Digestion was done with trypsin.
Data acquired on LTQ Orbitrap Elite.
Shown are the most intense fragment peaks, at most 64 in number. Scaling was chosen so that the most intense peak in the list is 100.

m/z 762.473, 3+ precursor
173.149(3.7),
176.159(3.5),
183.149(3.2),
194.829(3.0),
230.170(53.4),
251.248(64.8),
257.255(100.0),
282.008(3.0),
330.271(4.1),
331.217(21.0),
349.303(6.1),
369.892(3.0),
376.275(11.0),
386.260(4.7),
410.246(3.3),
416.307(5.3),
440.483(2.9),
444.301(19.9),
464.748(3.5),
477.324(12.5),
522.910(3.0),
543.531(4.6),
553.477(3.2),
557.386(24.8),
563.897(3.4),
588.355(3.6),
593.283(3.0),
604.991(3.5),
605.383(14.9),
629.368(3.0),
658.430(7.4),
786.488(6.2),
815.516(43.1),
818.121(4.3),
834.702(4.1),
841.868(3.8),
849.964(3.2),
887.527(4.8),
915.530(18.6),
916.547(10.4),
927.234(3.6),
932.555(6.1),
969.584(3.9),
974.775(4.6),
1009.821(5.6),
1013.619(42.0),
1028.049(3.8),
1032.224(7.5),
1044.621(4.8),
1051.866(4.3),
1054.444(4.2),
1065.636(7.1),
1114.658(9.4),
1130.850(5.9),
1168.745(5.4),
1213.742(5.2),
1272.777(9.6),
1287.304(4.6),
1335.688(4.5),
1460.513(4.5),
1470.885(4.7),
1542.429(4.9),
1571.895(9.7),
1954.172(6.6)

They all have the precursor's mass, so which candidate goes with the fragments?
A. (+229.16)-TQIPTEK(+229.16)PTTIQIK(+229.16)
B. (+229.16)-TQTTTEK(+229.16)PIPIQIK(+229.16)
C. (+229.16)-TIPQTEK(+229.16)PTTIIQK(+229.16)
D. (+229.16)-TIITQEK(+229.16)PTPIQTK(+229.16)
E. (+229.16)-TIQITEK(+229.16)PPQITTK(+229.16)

(D)
b and y ions with a match: 2 for A, 2 for B, 3 for C, 13 for D and 8 for E.

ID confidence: 99%
Peak identities: [(376.275, "y1"), (477.324, "y2"), (605.383, "y3"), (815.516, "y5"), (1013.619, "y7"), (331.217, "b1"), (444.301, "b2"), (557.386, "b3"), (658.430, "b4"), (786.488, "b5"), (915.530, "b6"), (1272.777, "b7"), (1470.885, "b9"), (588.355, "y3-NH3"), (969.584, "y13-NH3(2+)"), (416.307, "a2"), (230.170, "intact tag")]